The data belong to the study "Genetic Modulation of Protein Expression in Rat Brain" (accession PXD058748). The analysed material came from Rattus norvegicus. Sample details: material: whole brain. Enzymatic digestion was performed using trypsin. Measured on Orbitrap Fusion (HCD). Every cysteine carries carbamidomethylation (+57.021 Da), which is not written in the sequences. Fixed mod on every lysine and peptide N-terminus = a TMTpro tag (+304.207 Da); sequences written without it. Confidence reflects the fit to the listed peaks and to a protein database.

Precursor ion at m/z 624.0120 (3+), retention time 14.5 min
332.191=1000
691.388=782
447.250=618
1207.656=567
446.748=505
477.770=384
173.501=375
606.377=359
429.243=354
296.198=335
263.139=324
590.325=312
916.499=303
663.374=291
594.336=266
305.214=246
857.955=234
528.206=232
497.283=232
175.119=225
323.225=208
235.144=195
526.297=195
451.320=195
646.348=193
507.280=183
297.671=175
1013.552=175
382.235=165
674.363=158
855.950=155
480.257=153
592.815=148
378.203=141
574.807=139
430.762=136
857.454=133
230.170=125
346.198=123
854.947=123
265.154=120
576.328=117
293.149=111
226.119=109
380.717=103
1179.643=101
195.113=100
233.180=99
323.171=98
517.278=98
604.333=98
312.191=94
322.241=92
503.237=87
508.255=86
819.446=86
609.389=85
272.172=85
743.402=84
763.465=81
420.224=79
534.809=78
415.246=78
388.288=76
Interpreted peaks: 175.119 -> y1 +R, 497.283 -> y4 +PPQ, 594.336 -> y5 +P, 297.671 -> y5(2+), 691.388 -> y6 +P, 346.198 -> y6(2+), 819.446 -> y7 +Q, 916.499 -> y8 +P, 1013.552 -> y9 +P, 507.280 -> y9(2+), 1207.656 -> y11 +PP, 604.333 -> y11(2+), 663.374 -> b3 +SRD, 332.191 -> b3(2+), 380.717 -> b4(2+) +P, 429.243 -> b5(2+) +P, 477.770 -> b6(2+) +P, 526.297 -> b7(2+) +P, 1179.643 -> b8 +Q, 590.325 -> b8(2+), 480.257 -> y4-NH3, 674.363 -> y6-NH3, 646.348 -> b3-NH3, 743.402 -> b4-NH3, 195.113 -> int. PP, 226.119 -> int. PQ, 323.171 -> int. PPQ, 420.224 -> int. PPPQ, 517.278 -> int. PPPPQ, 305.214 -> whole tag
Leading candidate: SRDPPPPQPPPPQR
Confidence: 99%
Formula: C77[13C]7H133N23[15N]2O23
Theoretical neutral mass: 1869.0182 Da
Mass error: -2.1 ppm